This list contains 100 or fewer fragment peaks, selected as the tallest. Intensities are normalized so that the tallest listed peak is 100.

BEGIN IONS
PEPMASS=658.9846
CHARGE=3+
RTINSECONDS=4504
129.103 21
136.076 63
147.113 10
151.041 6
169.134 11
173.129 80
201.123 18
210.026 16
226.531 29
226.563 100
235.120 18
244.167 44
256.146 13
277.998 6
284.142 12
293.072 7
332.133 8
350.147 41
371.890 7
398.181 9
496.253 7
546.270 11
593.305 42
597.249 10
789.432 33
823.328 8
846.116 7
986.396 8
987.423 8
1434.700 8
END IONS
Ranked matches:
1) TVPWNFDYYPVPHDPK	90%
Mods: none
Molecular formula: C96H127N21O25
Monoisotopic mass: 1973.9312 Da
Mass error: +0.4 ppm
Intensity explained: 64%
Backbone bonds with an ion: 6 of 15
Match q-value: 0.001
Protein: Carbohydrate ABC transporter substrate-binding protein, CUT1 family (SAMN02745226_00441, A0A1M7S4G9)
Position in protein: 279-294
Neutral mass: 1973.932 Da
Identified fragments:
147.11  y1
244.17  y2
496.25  y4
593.31  y5
789.43  y7
201.12  b2
129.10  y1-H2O
173.13  a2
235.12  int(PH)
256.15  int(PW-CO)
284.14  int(PW)
350.15  int(PHD)
398.18  int(PWN)
546.27  int(PVPHD)
136.08  imm Y

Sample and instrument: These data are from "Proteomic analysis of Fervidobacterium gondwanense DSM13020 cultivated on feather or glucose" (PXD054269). In terms of species, the sample is from Fervidobacterium gondwanense DSM 13020. Sample details: strain: DSM 13020; genome: CP126501. Digest: trypsin. Analysis was carried out on Orbitrap Exploris 480.